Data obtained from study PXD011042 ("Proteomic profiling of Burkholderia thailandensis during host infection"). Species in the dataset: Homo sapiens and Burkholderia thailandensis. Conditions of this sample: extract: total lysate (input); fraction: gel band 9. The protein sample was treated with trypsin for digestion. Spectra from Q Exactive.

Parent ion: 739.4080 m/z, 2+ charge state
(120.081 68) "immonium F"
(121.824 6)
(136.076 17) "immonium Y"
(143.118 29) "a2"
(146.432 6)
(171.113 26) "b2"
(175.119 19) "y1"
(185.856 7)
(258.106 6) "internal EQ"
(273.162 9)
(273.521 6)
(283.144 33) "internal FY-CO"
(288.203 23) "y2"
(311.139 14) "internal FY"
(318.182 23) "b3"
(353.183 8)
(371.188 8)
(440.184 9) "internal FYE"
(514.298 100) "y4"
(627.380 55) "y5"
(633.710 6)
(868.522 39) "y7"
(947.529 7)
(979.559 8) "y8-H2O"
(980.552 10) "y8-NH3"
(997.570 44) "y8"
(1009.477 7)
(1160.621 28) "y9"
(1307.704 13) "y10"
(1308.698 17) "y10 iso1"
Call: AVFYEQLLPELR [confident]
Mods: none | Monoisotopic mass: 1476.7977 Da | Mass error: +2.6 ppm | Bonds covered: 8 of 11 | Source protein: Cyclic peptide transporter family protein (C7S16_0594, A0AAW9D1G2) | Location: 503-514 | Species: Burkholderia thailandensis | Measured neutral mass: 1476.801 Da